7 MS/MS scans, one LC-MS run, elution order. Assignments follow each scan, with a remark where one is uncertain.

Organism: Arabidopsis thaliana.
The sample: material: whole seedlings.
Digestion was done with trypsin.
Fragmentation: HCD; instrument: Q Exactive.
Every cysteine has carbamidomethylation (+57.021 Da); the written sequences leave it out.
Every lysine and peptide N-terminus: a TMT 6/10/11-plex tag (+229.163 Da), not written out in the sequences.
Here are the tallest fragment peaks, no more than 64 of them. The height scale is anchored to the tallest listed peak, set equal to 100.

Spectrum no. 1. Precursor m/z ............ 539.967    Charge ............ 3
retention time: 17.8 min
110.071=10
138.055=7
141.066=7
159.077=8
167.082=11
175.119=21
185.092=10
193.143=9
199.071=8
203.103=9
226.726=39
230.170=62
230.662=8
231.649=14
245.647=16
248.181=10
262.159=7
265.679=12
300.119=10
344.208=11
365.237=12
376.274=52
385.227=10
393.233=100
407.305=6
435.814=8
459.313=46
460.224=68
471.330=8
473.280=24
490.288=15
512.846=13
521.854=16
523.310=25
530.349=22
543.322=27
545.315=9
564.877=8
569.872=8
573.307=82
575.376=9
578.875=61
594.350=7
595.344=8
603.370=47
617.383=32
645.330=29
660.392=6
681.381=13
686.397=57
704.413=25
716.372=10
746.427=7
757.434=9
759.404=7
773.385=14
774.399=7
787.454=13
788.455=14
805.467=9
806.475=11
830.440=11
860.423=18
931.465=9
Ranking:
1. DDIIASGAGDNAIR at M+1 (near certain)
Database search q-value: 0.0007
Matched peaks: y1 175.119 | whole tag 230.170 | b2 460.224 | y4 473.280 | a3 545.315 | b3 573.307 | y6 645.330 | b4 686.397 | y7 716.372 | b5 757.434 | y8 773.385 | y8 13C 774.399 | y9 860.423 | y10 931.465

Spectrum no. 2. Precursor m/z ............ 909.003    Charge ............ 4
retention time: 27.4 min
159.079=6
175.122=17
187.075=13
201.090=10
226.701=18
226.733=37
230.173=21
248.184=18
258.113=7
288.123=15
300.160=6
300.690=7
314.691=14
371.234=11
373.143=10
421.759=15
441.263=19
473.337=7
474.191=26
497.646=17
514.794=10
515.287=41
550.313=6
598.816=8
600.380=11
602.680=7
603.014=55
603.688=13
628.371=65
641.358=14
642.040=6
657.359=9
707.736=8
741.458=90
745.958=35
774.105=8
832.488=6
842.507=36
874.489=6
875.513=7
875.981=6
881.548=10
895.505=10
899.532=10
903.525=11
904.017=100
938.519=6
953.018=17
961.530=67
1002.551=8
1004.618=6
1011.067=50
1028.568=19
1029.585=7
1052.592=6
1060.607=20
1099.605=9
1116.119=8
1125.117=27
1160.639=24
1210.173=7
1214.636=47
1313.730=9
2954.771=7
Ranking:
1. GNNIITGEADVAEVVN[Deamidated]GSGDKETEELKR (near certain)
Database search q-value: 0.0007
Matched peaks: int. TG 159.079 | y1 175.122 | int. GE 187.075 | int. EA 201.090 | whole tag 230.173 | int. GEA 258.113 | int. TGE 288.123 | int. VAE 300.160 | int. GEAD 373.143 | y8(3+) 497.646 | b3 515.287 | a4 600.380 | y12(3+) 603.014 | b4 628.371 | y13(3+) 641.358 | b5 741.458 | y8(2+) 745.958 | y17(3+) 774.105 | b6 842.507 | y11(2+) 875.513 | y12-NH3(2+) 895.505 | b7 899.532 | y12(2+) 904.017 | y13-NH3(2+) 953.018 | y13(2+) 961.530 | y24(3+) 1002.551 | y6 1004.618 | y14(2+) 1011.067 | b8 1028.568 | b8 13C 1029.585 | y15(2+) 1060.607 | b9 1099.605 | y16-H2O(2+) 1116.119 | y16(2+) 1125.117 | y17(2+) 1160.639 | y18(2+) 1210.173 | b10 1214.636 | b11 1313.730

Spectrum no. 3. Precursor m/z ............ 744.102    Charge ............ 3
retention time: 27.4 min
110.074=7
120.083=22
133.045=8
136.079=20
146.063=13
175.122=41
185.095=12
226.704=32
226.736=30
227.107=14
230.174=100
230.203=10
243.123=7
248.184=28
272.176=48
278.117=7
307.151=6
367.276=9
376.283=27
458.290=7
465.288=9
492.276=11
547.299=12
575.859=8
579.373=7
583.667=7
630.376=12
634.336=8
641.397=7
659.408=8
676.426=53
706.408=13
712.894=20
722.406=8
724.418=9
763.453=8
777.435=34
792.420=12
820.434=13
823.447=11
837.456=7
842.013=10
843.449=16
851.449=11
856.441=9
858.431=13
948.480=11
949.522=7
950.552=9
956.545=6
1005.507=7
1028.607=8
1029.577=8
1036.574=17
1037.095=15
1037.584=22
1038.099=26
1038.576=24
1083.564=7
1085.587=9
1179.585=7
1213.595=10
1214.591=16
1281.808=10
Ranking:
1. TTDCLQTFKPPPPLR at M+1 (likely)
Matched peaks: Imm-F 120.083 | Imm-C(cam) 133.045 | y1 175.122 | whole tag 230.174 | y4-NH3 465.288 | b3 547.299 | y5 579.373 | y9(2+) 641.397 | y6-NH3 659.408 | y6 676.426 | b9(2+) 777.435 | a5 792.420 | b5 820.434 | y12(2+) 842.013 | b6 948.480 | b8-NH3 1179.585 | y9 1281.808

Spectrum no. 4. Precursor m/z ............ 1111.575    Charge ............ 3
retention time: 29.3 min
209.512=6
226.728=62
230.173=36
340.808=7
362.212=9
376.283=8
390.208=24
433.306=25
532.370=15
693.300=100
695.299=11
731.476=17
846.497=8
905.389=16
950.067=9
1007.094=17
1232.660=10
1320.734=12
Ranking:
1. CMGDPDADLDNPVLKEEQDAQVGK at M+1 (toss-up)
2. CMGDPDADLDN[Deamidated]PVLKEEQDAQVGK (long shot)
A deamidated peptide is hard to tell from a heavier isotope of the unmodified one.
Matched peaks for the leading candidate: whole tag 230.173 | a1 362.212 | y1 376.283 | b1 390.208 | y2 433.306 | y3 532.370 | b4 693.300 | y5 731.476 | y6 846.497 | b6 905.389 | y13(2+) 950.067 | y14(2+) 1007.094 | y9 1232.660

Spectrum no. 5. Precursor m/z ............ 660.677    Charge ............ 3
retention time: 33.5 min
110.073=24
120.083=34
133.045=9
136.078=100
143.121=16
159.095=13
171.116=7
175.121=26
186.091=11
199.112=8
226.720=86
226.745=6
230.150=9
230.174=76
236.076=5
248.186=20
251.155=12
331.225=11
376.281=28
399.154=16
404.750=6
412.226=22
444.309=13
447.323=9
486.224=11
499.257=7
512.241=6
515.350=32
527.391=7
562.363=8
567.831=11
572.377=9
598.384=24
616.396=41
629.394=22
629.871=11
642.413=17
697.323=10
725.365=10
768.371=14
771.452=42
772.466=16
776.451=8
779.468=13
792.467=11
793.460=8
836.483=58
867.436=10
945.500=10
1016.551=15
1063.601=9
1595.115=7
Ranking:
1. TLATYGINAVCTHLGC (near certain)
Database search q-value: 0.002
Matched peaks: Imm-H 110.073 | Imm-C(cam) 133.045 | Imm-Y 136.078 | whole tag 230.174 | y2 236.076 | b1 331.225 | int. CTH 399.154 | b2 444.309 | y4 486.224 | int. CTHL 512.241 | b3 515.350 | b4-H2O 598.384 | b4 616.396 | b5 779.468 | b6 836.483

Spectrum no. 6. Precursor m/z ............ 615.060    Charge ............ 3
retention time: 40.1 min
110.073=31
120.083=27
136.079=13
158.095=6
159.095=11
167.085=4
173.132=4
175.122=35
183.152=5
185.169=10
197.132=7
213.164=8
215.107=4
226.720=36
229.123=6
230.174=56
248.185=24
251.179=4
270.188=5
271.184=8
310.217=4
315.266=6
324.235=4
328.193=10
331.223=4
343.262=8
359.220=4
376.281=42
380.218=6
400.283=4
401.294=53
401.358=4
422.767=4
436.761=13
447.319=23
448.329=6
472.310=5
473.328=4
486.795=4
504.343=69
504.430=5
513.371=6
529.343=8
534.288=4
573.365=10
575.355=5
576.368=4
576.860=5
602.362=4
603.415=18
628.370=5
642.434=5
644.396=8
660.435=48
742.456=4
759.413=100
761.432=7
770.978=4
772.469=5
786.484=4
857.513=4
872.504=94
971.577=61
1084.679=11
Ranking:
1. TLEADIVIVGVGAK (near certain)
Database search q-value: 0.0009
Matched peaks: int. IV-CO 185.169 | int. IV 213.164 | int. DI 229.123 | whole tag 230.174 | int. IVG 270.188 | int. DIV 328.193 | b1 331.223 | y1 376.281 | y2 447.319 | y2 13C 448.329 | y3 504.343 | b3 573.365 | y4 603.415 | b4 644.396 | y5 660.435 | b5 759.413 | b6 872.504 | b7 971.577 | b8 1084.679

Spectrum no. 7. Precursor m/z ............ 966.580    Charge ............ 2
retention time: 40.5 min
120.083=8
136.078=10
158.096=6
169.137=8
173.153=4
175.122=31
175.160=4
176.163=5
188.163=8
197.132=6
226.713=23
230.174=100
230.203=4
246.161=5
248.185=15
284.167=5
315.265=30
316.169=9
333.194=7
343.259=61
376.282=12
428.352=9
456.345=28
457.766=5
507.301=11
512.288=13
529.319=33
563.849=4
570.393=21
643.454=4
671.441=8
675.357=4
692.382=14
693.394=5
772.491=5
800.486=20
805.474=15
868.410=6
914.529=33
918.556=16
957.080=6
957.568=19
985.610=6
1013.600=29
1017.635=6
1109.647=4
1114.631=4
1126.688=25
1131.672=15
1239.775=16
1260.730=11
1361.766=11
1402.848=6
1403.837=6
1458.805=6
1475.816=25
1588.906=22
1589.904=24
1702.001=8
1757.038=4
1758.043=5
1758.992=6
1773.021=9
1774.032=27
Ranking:
1. LLNTENVILYPVSAR at M+1 (near certain)
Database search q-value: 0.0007
Matched peaks: Imm-Y 136.078 | y1-NH3 158.096 | int. PV-CO 169.137 | y1 175.122 | int. PV 197.132 | whole tag 230.174 | y2 246.161 | int. PVS 284.167 | a1 315.265 | y3-NH3 316.169 | y3 333.194 | b1 343.259 | a2 428.352 | b2 456.345 | y5-NH3 512.288 | y5 529.319 | b3 570.393 | a4 643.454 | b4 671.441 | y6-NH3 675.357 | y6 692.382 | y6 13C 693.394 | a5 772.491 | b5 800.486 | y7 805.474 | b6 914.529 | y8 918.556 | parent-H2O(2+) 957.080 | parent-NH3(2+) 957.568 | a7 985.610 | b7 1013.600 | y9 1017.635 | b8 1126.688 | y10 1131.672 | b9 1239.775 | y11 1260.730 | y12 1361.766 | b10 1402.848 | b10 13C 1403.837 | y13 1475.816 | y14 1588.906 | y14 13C 1589.904 | b14 1757.038 | b14 13C 1758.043